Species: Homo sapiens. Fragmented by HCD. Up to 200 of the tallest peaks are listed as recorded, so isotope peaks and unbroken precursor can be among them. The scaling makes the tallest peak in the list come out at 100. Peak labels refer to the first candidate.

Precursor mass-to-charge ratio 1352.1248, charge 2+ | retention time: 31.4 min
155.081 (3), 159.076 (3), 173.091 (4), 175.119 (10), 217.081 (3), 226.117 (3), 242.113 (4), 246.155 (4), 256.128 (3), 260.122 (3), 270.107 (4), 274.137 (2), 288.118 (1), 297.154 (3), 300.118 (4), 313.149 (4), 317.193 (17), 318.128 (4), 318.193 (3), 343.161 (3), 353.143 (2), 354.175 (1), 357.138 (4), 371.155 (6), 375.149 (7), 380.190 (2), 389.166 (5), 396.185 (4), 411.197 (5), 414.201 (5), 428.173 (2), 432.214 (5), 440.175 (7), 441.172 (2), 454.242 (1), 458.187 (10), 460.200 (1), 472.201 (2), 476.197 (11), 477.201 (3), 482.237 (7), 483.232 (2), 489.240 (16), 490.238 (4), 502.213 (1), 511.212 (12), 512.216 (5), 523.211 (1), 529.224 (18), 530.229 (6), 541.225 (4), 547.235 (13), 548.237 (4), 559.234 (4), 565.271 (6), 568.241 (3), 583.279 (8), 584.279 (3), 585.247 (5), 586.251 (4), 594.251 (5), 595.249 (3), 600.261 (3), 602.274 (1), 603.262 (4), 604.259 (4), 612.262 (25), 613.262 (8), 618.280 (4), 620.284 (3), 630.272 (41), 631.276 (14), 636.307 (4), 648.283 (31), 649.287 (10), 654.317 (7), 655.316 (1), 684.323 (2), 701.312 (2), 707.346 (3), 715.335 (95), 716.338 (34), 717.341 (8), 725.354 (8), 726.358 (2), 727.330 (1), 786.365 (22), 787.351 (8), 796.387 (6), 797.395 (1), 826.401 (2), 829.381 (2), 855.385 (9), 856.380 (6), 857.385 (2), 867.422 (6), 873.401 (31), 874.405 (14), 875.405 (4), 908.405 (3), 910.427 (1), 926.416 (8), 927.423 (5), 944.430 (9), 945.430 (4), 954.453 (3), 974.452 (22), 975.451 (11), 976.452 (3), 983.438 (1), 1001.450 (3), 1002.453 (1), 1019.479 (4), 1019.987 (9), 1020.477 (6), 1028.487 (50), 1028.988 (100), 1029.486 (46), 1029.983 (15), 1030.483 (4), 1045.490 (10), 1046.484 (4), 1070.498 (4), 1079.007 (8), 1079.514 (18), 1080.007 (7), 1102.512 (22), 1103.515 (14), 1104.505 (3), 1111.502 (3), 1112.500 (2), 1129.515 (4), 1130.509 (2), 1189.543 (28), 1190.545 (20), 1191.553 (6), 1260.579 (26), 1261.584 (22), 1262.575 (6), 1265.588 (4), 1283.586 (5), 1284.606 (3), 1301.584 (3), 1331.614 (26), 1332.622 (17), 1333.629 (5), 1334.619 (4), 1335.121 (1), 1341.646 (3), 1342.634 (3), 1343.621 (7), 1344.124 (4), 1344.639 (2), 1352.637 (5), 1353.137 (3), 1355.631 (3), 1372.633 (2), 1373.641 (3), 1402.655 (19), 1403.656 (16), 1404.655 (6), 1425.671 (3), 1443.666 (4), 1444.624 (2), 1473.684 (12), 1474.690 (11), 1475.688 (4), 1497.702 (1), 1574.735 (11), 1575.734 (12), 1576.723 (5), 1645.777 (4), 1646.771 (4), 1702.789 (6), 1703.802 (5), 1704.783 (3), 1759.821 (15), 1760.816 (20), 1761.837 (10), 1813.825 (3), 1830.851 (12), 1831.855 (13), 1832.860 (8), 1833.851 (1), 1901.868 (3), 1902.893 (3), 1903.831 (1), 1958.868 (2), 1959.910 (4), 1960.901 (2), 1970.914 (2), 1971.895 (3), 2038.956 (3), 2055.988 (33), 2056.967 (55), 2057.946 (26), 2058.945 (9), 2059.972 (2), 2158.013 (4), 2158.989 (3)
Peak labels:
  175.119 y1
  246.155 y2
  317.193 y3
  432.214 y4
  489.240 y5
  618.280 y6
  715.335 y7
  786.365 y8
  974.452 y10
  1045.490 y11
  1102.512 y12
  1189.543 y13
  1260.579 y14
  1331.614 y15
  1402.655 y16
  1473.684 y17
  1574.735 y18
  1645.777 y19
  1702.789 y20
  1759.821 y21
  1901.868 y23
  2055.988 y25
  1028.487 y25²⁺
  1079.007 y26²⁺
  159.076 b2
  260.122 b3
  375.149 b4
  476.197 b5
  547.235 b6
  648.283 b7
  873.401 b10
  944.430 b11
  1001.450 b12
  1129.515 b14
  1301.584 b16
  1372.633 b17
  1443.666 b18
  1830.851 b23
  1813.825 y22-NH3
  2038.956 y25-NH3
  1019.479 y25-H2O²⁺
  1070.498 y26-NH3²⁺
  242.113 b3-H2O
  357.138 b4-H2O
  458.187 b5-H2O
  529.224 b6-H2O
  630.272 b7-H2O
  727.330 b8-H2O
  855.385 b10-H2O
  926.416 b11-H2O
  983.438 b12-H2O
  1111.502 b14-H2O
  1283.586 b16-H2O
  1425.671 b18-H2O
  1970.914 b25-H2O
  620.284 a7
  1344.639 a17
  1343.621 p-NH3²⁺
  155.081 internal PG
  173.091 internal AT
  217.081 internal TD
  226.117 internal PGA
  256.128 internal TPG
  270.107 internal ATD-H2O
  274.137 internal TAT
  288.118 internal ATD
  297.154 internal PGAA
  300.118 internal TDT-H2O
  318.128 internal TDT
  354.175 internal PGAAG
  389.166 internal ATDT
  411.197 internal PGAAGG
  541.225 internal PEGDAA
  318.193 y3 13C
  477.201 b5 13C
  530.229 b6-H2O 13C
  548.237 b6 13C
  631.276 b7-H2O 13C
  649.287 b7 13C
  716.338 y7 13C
  717.341 y7 13C2
  856.380 b10-H2O 13C
  857.385 b10-H2O 13C2
  874.405 b10 13C
  875.405 b10 13C2
  927.423 b11-H2O 13C
  945.430 b11 13C
  975.451 y10 13C
  976.452 y10 13C2
  1002.453 b12 13C
  1019.987 y25-H2O²⁺ 13C
  1028.988 y25²⁺ 13C
  1029.486 y25²⁺ 13C2
  1029.983 y25²⁺ 13C3
  1046.484 y11 13C
  1079.514 y26²⁺ 13C
  1080.007 y26²⁺ 13C2
  1103.515 y12 13C
  1112.500 b14-H2O 13C
  1130.509 b14 13C
  1190.545 y13 13C
  1191.553 y13 13C2
  1261.584 y14 13C
  1332.622 y15 13C
  1333.629 y15 13C2
  1344.124 p-NH3²⁺ 13C
  1403.656 y16 13C
  1404.655 y16 13C2
  1474.690 y17 13C
  1475.688 y17 13C2
  1575.734 y18 13C
  1646.771 y19 13C
  1703.802 y20 13C
  1760.816 y21 13C
  1831.855 b23 13C
  1832.860 b23 13C2
  1833.851 b23 13C3
Candidate peptides: {"SATDTATPGAAGGATAAAASGATSAPEGDAAR": "very strong, 99%"}
PTMs: none | Chemical formula: C107H175N35O47 | Mass error: -1.1 ppm | Share of listed intensity explained: 76% | Source protein: CaM kinase-like vesicle-associated protein (CAMKV, Q8NCB2) | Position in protein: 341-372 | Neutral mass: 2702.235 Da | Residues whose order the peaks leave open: S1-A2, P8-G9